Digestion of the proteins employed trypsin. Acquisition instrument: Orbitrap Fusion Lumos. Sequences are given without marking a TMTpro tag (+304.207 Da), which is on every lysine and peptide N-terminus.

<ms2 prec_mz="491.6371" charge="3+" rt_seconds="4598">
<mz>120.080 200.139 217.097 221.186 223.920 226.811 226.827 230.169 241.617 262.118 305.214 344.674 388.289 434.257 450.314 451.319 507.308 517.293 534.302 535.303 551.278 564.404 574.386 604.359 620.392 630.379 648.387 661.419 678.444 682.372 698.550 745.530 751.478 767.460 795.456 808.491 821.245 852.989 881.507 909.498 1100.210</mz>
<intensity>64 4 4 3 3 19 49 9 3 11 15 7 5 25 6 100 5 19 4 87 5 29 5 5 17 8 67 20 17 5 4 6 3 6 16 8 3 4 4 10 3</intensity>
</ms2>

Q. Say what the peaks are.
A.
* 451.32 = y1+ +K
* 564.40 = y2+ +L
* 678.44 = y3+ +N
* 434.26 = b1+ +E
* 535.30 = b2+ +T
* 648.39 = b3+ +I
* 795.46 = b4+ +F
* 909.50 = b5+ +N
* 661.42 = y3-NH3+
* 808.49 = y4-NH3+
* 517.29 = b2-H2O+
* 630.38 = b3-H2O+
* 507.31 = a2+
* 620.39 = a3+
* 767.46 = a4+
* 881.51 = a5+
* 262.12 = internal-FN
* 120.08 = Imm-F
* 305.21 = intact tag

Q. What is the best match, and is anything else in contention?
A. ETIFNLK (very strong)

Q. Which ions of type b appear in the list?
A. b1, b2, b3, b4 and b5.

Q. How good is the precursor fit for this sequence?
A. theoretical_mz=491.6371; error=-0.1 ppm.

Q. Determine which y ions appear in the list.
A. y1, y2 and y3.